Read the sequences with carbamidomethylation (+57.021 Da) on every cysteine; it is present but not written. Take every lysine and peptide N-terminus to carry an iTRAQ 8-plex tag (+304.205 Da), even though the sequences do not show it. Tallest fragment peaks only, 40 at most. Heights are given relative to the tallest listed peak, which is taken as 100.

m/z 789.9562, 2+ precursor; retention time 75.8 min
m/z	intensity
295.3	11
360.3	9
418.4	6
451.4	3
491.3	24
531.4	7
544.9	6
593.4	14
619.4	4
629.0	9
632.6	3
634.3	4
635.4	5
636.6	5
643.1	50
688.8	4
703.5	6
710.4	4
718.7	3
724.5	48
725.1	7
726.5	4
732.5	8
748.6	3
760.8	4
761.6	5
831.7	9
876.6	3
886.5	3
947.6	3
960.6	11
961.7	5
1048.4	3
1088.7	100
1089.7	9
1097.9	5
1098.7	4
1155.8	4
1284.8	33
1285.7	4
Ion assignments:
| m/z | ion |
|---|---|
| 1088.7 | b7 |
| 1284.8 | b9 |
| 491.3 | y4 |
| 960.6 | b6 |
| 295.3 | y2 |
| 1089.7 | b7 13C |
| 831.7 | b5 |
| 531.4 | b2 |
| 703.5 | b4 |
| 418.4 | b1 |
| 961.7 | b6 13C |
| 1285.7 | b9 13C |
| 619.4 | y5 |
| 632.6 | b3 |
| 947.6 | y8 |
| 876.6 | y7 |
Likeliest peptide: LLTAQEQPVYI 0.99
Mods: only the fixed ones; Intensity explained: 53%; Backbone bonds with an ion: 8 of 10; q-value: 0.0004; From protein: Amyloid-beta A4 precursor protein-binding family A member 1 (Apba1, O35430); Neutral mass: 1577.898 Da; Order taken from the database: P8-V9, Y10-I11

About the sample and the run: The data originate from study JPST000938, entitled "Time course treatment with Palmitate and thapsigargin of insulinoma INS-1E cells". Species: Rattus rattus. Sample conditions: material: INS-1E insulinoma cells; strain: INS-1E. The enzyme used for digestion was trypsin. Recorded with CID fragmentation (instrument: LTQ Orbitrap Velos). MS2 resolution: low (0.5 m/z tolerance).